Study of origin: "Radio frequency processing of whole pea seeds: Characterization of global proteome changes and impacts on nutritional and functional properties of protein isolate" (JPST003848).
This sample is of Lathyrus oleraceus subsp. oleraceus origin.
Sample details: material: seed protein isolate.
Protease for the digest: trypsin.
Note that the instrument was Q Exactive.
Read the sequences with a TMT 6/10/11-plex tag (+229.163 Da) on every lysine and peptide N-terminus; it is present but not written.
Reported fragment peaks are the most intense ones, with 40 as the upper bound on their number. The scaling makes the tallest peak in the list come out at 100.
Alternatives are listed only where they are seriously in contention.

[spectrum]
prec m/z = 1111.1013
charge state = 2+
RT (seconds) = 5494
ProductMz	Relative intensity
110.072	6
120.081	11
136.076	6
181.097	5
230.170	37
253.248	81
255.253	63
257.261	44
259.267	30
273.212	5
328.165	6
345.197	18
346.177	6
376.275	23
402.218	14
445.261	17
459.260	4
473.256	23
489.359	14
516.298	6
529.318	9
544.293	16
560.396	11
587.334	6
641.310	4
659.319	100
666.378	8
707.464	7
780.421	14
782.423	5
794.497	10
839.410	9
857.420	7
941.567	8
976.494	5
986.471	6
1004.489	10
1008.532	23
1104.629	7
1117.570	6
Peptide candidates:
#1 DGAADPTFLYFSFALK, confident, 99%
PTMs: only the fixed ones; Formula: C101[13C]8H159N19[15N]2O28; Theoretical neutral mass: 2220.1873 Da; Explained intensity: 56%; Measured neutral mass: 2220.188 Da
Annotated peaks:
mz,ion
120.08,imm(F)
136.08,imm(Y)
230.17,whole tag
328.17,internal PTF-H2O
345.20,b1
346.18,internal PTF
376.28,y1
402.22,b2
445.26,a3
459.26,internal PTFL
473.26,b3
489.36,y2
516.30,a4
544.29,b4
560.40,y3
641.31,b5-H2O
659.32,b5
707.46,y4
794.50,y5
839.41,b7-H2O
857.42,b7
941.57,y6
976.49,a8
986.47,b8-H2O
1004.49,b8
1104.63,y7
1117.57,b9